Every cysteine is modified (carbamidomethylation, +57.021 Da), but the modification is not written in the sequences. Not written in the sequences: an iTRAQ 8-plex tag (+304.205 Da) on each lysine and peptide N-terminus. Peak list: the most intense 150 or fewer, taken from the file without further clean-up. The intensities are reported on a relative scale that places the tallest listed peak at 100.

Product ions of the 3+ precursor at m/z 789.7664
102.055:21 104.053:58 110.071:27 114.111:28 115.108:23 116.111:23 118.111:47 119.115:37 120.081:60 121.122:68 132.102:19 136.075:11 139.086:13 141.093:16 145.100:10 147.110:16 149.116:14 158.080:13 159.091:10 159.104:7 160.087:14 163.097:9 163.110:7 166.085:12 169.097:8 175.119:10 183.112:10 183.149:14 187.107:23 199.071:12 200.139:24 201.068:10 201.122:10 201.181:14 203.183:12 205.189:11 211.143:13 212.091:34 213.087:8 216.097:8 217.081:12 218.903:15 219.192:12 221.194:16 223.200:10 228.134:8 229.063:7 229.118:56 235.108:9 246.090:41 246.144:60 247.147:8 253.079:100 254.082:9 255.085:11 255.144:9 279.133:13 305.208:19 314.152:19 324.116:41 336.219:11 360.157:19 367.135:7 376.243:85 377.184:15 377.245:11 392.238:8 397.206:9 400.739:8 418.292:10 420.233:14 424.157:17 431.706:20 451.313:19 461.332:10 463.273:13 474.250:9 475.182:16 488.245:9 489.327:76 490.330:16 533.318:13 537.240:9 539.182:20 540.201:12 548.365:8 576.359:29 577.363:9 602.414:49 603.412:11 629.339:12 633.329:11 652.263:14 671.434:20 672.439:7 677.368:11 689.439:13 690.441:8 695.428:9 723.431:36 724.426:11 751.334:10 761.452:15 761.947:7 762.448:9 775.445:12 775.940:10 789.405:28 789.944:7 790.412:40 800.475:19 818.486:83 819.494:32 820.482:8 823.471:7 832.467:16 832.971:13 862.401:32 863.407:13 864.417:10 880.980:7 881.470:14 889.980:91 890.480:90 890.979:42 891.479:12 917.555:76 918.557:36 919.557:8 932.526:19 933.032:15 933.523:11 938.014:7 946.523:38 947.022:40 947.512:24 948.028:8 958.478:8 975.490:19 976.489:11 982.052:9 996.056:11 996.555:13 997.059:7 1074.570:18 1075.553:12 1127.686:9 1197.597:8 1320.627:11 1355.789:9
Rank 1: AILSEVPLIDGHNDLVMNI (near certain)
Formula: C98[13C]7H175N26[15N]O32S | Precursor error: -2.1 ppm | Bond coverage: 15 of 18 | Protein: Dipeptidase (C7M84_020850, A0A3R7P503) | Residues: 62-80 | Taxon: Penaeus vannamei | Peptide ends: one end was not made by the enzyme | Residues the ladder does not order: P7-L8, I9-D10, G11-H12
Ions assigned: 889.980 [b14++]; 890.480 [b14++ isotope]; 376.243 [b1]; 818.486 [b5]; 489.327 [b2]; 917.555 [b6]; 121.122 [tag reporter]; 246.144 [y2]; 104.053 [immonium M]; 229.118 [y2-NH3]; 602.414 [b3]; 118.111 [tag reporter]; 890.979 [b14++ 2nd isotope]; 246.090 [MN internal]; 947.022 [b15++ isotope]; 946.523 [b15++]; 119.115 [tag reporter]; 918.557 [b6 isotope]; 819.494 [b5 isotope]; 114.111 [tag reporter]; 110.071 [immonium H]; 116.111 [tag reporter]; 115.108 [tag reporter]; 102.055 [immonium E]; 671.434 [b4-H2O]; 800.475 [b5-H2O]; 360.157 [y3-NH3]; 132.102 [y1]; 424.157 [DGHN internal]; 490.330 [b2 isotope]; 832.467 [b13++]; 377.184 [y3]; 183.149 [PL-CO internal]; 881.470 [b14-NH3++]; 211.143 [PL internal]; 689.439 [b4]; 832.971 [b13++ isotope]; 996.555 [b16++ isotope]; 891.479 [b14++ 3rd isotope]; 199.071 [SE-H2O internal]; 217.081 [SE internal]; 775.445 [b12++]; 996.056 [b16++]; 603.412 [b3 isotope]; 377.245 [b1 isotope]; 633.329 [PLIDGH internal]; 461.332 [a2]; 183.112 [LS-H2O internal]; 775.940 [b12++ isotope]; 201.122 [LS internal]; 1355.789 [b10]; 1127.686 [b8]; 919.557 [b6 2nd isotope]; 247.147 [y2 isotope]; 228.134 [y2-H2O]; 690.441 [b4 isotope]; 823.471 [b13-H2O++]; 367.135 [HND internal]; 997.059 [b16++ 2nd isotope]; 880.980 [b14-H2O++]; 938.014 [b15-NH3++]; 672.439 [b4-H2O isotope]

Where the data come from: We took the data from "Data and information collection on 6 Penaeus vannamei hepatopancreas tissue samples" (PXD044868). The material is from Penaeus vannamei. Sample conditions: material: hepatopancreas; treatment: white spot syndrome virus infection; time: 12 h post infection. Digestion was done with trypsin. Run on Q Exactive HF.